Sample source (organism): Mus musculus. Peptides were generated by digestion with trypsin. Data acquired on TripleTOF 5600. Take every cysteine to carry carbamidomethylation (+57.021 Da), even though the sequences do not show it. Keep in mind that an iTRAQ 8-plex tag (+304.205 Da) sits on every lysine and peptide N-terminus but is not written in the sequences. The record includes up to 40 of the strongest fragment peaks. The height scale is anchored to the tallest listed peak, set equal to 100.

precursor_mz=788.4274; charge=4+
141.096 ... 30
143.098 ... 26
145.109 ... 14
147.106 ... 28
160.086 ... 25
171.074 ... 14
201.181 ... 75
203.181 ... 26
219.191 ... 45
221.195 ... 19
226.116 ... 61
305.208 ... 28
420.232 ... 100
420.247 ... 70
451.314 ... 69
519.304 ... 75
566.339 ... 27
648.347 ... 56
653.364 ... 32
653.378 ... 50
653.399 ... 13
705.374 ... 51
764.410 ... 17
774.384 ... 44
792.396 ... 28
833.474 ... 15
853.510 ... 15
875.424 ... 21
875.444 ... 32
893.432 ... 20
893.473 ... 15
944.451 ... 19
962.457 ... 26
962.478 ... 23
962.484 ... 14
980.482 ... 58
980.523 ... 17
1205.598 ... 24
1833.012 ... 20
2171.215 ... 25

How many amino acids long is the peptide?
Number of residues: 21.

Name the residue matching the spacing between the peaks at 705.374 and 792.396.
The interval measures 87.022 and matches serine (S), residue mass 87.032.

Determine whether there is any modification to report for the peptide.
Nope.

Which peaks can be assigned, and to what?
| m/z | ion |
|---|---|
| 451.31 | y1 |
| 566.34 | y2 |
| 653.38 | y3 |
| 853.51 | y5 |
| 1833.01 | y11 |
| 2171.22 | y14 |
| 420.25 | b1 |
| 519.30 | b2 |
| 648.35 | b3 |
| 705.37 | b4 |
| 792.40 | b5 |
| 980.48 | b7 |
| 1205.60 | b9 |
| 774.38 | b5-H2O |
| 875.44 | b6-H2O |
| 962.48 | b7-H2O |
| 764.41 | a5 |
| 226.12 | int. PQ |

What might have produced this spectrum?
DVEGSTSPQIGDKVEFSISDK
Confidence in the match: almost certain

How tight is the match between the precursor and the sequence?
The error is -1.8 ppm relative to the theoretical m/z of 788.4288.

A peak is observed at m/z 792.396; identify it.
That peak, m/z 792.396, is b5: the first 5 residues (DVEGS), charge 1+.